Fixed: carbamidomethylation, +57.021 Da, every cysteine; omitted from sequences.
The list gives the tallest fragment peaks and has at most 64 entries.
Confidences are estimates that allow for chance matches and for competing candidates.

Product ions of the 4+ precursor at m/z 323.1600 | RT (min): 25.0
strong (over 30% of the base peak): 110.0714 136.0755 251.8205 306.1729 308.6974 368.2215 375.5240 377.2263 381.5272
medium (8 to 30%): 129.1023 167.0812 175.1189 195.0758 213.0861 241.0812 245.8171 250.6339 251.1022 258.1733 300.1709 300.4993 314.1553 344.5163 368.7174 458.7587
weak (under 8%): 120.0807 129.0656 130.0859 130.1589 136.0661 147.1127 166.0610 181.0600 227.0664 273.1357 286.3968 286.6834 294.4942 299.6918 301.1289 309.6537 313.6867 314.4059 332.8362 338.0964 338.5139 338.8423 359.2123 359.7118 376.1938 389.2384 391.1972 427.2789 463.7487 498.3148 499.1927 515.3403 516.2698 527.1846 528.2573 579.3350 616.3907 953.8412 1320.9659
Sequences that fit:
#1 EEDYHTALRR, 99%
Formula: C54H84N18O19
Monoisotopic mass: 1288.6160 Da
Precursor mass error: -4.0 ppm
Bonds covered: 6 of 9
Source protein: FYVE and coiled-coil domain-containing protein 1 (FYCO1, Q9BQS8)
Fragment annotation: 110.0714 H immonium, 136.0755 Y immonium, 175.1189 y1, 241.0812 b2-H2O, 251.8205 y6+++, 258.1733 y4++, 273.1357 internal YH-CO, 299.6918 y5-H2O++, 301.1289 internal YH, 306.1729 y7+++, 308.6974 y5++, 344.5163 y8+++, 368.2215 y6-H2O++, 368.7174 y6-NH3++, 377.2263 y6++, 427.2789 y3-NH3, 458.7587 y7++, 498.3148 y4-NH3, 515.3403 y4, 516.2698 y8++, 616.3907 y5

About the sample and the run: Species of origin: Homo sapiens. Digest: trypsin. Precursor fragmentation: HCD.